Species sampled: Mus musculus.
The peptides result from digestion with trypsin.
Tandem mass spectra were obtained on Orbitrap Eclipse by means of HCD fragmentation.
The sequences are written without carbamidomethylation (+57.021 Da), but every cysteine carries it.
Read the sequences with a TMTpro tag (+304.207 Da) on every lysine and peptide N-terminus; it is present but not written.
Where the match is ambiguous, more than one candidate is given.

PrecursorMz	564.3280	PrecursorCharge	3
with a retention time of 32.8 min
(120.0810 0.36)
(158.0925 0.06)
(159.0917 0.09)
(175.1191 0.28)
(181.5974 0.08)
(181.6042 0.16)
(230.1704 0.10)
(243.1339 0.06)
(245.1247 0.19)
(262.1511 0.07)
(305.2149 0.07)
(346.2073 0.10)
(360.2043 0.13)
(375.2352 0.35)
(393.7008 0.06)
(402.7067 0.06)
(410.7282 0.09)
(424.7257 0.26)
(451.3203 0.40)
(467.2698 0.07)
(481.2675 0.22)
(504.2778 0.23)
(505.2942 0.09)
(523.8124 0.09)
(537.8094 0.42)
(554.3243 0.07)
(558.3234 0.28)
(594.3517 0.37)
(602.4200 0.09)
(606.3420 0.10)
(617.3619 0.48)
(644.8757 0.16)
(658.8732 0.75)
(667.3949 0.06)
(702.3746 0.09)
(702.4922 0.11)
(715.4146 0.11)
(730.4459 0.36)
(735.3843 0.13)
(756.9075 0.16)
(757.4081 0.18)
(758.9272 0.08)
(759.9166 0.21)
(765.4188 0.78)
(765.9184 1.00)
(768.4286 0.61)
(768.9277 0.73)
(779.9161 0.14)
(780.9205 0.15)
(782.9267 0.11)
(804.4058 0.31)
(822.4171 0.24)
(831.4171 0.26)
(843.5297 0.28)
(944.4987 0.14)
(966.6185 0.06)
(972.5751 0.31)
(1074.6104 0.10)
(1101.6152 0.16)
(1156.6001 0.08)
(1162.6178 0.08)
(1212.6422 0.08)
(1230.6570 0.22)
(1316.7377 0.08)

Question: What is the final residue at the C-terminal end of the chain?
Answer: Arginine (R).

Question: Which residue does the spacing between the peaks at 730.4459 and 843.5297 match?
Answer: Gap of 113.0838 observed, consistent with residue mass 113.0841 for leucine or isoleucine (L/I).

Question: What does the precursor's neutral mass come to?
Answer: Using (m/z − 1.00728) × 3, the mass is 1689.962 Da.

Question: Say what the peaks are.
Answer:
| m/z | ion |
|---|---|
| 175.1191 | y1+ +R |
| 262.1511 | y2+ +S |
| 375.2352 | y3+ +I |
| 504.2778 | y4+ +E |
| 617.3619 | y5+ +L |
| 730.4459 | y6+ +L |
| 843.5297 | y7+ +L |
| 972.5751 | y8+ +E |
| 1101.6152 | y9+ +E |
| 1230.6570 | y10+ +E |
| 360.2043 | b3++ +REE |
| 424.7257 | b4++ +E |
| 481.2675 | b5++ +L |
| 1074.6104 | b6+ +L |
| 537.8094 | b6++ |
| 594.3517 | b7++ +L |
| 1316.7377 | b8+ +E |
| 658.8732 | b8++ |
| 715.4146 | b9++ +I |
| 758.9272 | b10++ +S |
| 158.0925 | y1-NH3+ |
| 245.1247 | y2-NH3+ |
| 1212.6422 | y10-H2O+ |
| 702.3746 | b3-NH3+ |
| 831.4171 | b4-NH3+ |
| 944.4987 | b5-NH3+ |
| 558.3234 | precursor-H2O+++ |
| 243.1339 | internal EL |
| 305.2149 | cleaved tag |

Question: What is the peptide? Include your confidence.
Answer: REEELLLEISR
Match confidence: 99%

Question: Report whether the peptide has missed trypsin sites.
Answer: It contains 1, located after R1.